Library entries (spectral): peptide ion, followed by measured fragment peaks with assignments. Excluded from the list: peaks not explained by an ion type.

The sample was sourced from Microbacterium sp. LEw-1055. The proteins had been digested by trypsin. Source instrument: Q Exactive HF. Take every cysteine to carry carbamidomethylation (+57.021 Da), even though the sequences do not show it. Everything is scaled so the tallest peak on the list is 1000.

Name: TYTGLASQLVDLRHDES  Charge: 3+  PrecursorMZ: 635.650
136.076 = 387 [imm Y]
141.066 = 18 [internal-TG-H2O]
143.118 = 104 [internal-GL-CO]
157.134 = 21 [internal-LA-CO]
159.076 = 79 [internal-TG]
171.113 = 65 [internal-GL]
185.128 = 20 [internal-LA]
216.098 = 74 [internal-SQ]
237.123 = 1000 [a2]
242.151 = 31 [internal-QL]
253.092 = 20 [internal-HD]
254.148 = 30 [internal-TGL-H2O]
265.118 = 121 [b2]
272.159 = 109 [internal-TGL]
287.135 = 30 [internal-ASQ]
329.182 = 21 [internal-SQL]
487.183 = 33 [y4]
522.275 = 36 [internal-DLRH]
643.279 = 25 [y5]
756.362 = 240 [y6]
871.388 = 146 [y7]
970.463 = 115 [y8]
1083.547 = 109 [y9]
1298.629 = 65 [y11]
Assignment confidence: 0.99

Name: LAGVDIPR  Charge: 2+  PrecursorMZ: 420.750
70.066 = 101 [imm P]
72.081 = 83 [imm V]
86.097 = 1000 [imm L/I]
157.133 = 336 [a2]
158.092 = 12 [y1-NH3]
175.119 = 116 [y1]
185.128 = 147 [b2]
242.149 = 57 [b3]
255.145 = 117 [y2-NH3]
272.124 = 36 [internal-GVD]
272.171 = 81 [y2]
343.160 = 11 [internal-AGVD]
385.256 = 192 [y3]
500.280 = 51 [y4]
656.373 = 95 [y6]
727.411 = 43 [y7]
Assignment confidence: 0.90
Other candidates: LAGVDLPR (0.10)